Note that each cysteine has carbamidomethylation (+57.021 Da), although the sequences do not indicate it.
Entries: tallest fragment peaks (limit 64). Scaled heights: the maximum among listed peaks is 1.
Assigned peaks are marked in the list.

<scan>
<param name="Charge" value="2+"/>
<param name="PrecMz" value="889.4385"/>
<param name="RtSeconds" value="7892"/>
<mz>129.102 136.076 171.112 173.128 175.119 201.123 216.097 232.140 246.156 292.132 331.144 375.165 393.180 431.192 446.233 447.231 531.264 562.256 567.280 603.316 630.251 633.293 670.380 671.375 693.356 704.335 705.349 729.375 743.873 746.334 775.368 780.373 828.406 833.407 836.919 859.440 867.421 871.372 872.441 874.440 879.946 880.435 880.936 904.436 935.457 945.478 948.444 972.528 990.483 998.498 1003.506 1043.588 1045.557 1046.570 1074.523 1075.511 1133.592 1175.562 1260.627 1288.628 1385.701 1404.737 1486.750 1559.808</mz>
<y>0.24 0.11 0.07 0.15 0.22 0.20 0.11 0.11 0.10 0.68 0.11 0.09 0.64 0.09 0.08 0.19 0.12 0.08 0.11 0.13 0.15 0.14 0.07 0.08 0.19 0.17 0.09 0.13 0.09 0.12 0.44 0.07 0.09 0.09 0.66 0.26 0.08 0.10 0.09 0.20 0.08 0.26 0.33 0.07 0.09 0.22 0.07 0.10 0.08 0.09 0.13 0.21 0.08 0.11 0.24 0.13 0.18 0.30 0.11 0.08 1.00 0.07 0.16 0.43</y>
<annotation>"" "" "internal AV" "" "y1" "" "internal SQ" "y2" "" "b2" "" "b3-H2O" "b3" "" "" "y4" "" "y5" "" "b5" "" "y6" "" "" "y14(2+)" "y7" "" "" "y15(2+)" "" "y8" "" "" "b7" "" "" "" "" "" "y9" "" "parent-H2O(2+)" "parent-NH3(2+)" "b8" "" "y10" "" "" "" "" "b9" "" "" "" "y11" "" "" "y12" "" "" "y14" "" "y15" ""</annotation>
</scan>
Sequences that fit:
#1 M(diox)KTPLTEAVAAADSQGR [85%]
PTMs: dioxidation on M1
Theoretical neutral mass: 1776.8676 Da
Intensity explained: 55%
Bond coverage: 13 of 16
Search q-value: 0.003
Measured neutral mass: 1776.862 Da

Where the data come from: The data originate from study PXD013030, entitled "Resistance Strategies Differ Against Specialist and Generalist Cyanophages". Sample conditions: organism: Synechococcus; treatment: uninfected. Digestion enzyme: trypsin. The mass spectrometer used was Q Exactive, with HCD as the fragmentation method.